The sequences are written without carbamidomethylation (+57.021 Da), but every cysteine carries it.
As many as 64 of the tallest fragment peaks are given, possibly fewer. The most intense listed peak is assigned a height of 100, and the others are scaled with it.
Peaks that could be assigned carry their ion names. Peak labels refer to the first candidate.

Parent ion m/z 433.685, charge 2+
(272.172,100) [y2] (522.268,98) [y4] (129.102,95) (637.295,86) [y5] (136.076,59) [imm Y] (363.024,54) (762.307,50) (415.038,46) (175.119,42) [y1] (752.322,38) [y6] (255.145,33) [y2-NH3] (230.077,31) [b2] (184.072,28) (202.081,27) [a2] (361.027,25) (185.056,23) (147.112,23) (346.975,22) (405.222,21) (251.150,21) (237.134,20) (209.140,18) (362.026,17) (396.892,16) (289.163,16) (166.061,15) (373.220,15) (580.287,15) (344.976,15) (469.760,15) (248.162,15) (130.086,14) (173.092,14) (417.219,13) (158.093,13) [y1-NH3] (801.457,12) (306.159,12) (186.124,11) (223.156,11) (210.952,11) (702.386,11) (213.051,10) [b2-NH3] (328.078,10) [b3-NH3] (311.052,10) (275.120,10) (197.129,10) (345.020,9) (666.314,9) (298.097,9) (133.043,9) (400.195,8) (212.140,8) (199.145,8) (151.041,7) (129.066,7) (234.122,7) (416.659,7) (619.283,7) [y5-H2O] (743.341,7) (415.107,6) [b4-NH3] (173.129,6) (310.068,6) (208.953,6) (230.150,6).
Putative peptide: NDDSYPR (99%)
Elemental formula: C35H51N11O15 | Backbone bonds with an ion: 5 of 6 | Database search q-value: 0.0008 | From protein: Complement C1q A chain (LOC127371330, A0A8C4GNB7) | Organism: Dicentrarchus labrax | Observed mass: 865.355 Da

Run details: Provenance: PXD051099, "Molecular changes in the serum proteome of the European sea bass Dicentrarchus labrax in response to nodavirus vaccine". The origin of the sample is Dicentrarchus labrax. The proteins had been digested by trypsin. Instrument = Orbitrap Exploris 480.